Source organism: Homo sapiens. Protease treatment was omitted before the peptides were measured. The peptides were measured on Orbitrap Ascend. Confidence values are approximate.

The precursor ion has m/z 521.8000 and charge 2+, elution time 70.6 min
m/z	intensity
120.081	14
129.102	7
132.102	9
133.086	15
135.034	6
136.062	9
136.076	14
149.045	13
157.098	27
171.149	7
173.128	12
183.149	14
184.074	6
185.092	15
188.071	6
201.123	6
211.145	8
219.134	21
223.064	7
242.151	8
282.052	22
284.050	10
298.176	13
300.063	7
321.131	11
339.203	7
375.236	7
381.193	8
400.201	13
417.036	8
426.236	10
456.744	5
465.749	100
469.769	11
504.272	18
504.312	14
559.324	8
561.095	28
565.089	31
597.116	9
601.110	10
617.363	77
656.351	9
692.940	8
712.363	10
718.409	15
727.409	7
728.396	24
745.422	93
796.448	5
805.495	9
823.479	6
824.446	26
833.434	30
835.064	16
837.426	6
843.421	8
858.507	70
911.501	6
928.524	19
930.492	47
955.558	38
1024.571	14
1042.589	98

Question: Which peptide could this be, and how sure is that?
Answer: SPLQIERSL
Est. probability: 0.99
Alternative assignments: none

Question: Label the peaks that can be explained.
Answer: 132.102 y1 +L, 219.134 y2 +S, 375.236 y3 +R, 617.363 y5 +IE, 745.422 y6 +Q, 858.507 y7 +L, 955.558 y8 +P, 185.092 b2 +SP, 298.176 b3 +L, 426.236 b4 +Q, 911.501 b8, 201.123 y2-18, 727.409 y6-18, 728.396 y6-17, 469.769 y8-17^2, 157.098 a2, 1042.589 precursor, 339.203 internal-PLQ
Probably mixed in: LPDERTISL [z=2] - 211.145 b2, 712.363 b6, 718.409 y6, 833.434 y7, 930.492 y8